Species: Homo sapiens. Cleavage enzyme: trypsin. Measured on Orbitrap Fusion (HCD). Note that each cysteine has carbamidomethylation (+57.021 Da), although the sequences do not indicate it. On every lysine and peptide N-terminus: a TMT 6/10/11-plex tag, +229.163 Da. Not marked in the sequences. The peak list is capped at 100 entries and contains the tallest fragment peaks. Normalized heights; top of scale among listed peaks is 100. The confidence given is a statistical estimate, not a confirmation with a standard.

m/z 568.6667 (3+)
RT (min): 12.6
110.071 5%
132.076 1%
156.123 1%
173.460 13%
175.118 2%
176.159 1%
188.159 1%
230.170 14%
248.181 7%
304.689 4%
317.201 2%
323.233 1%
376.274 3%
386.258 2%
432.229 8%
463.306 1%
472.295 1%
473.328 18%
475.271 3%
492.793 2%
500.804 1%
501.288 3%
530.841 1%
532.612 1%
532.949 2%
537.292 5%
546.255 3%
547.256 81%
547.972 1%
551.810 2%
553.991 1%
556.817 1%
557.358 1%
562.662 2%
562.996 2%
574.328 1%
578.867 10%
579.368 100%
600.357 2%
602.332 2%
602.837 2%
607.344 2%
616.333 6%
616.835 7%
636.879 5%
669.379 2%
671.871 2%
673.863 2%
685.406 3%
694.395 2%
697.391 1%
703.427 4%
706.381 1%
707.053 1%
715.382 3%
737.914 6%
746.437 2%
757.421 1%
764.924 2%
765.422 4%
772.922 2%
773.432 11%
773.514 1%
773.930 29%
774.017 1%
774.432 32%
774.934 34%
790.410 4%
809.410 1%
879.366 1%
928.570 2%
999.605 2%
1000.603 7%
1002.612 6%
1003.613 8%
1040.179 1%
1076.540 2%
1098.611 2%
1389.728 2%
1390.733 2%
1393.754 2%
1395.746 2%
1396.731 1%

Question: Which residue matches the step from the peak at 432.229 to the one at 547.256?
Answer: They sit 115.027 apart, and that matches aspartate (D) (residue mass 115.027).

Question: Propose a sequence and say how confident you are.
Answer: SN[Deamidated]DPKTEPK, probability 99%

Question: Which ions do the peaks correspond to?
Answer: 579.368 y6^2 | 547.256 b3 | 473.328 y2 | 230.170 cleaved tag | 432.229 b2 | 616.835 b7^2 isotope | 616.333 b7^2 | 636.879 y7^2 | 685.406 y4-H2O | 376.274 y1 | 501.288 b5^2 | 562.996 parent-H2O^3 isotope | 317.201 b1 | 551.810 b6^2 | 694.395 y8^2 | 562.662 parent-H2O^3 | 530.841 y5^2

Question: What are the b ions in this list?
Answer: b1, b2, b3, b5, b6 and b7.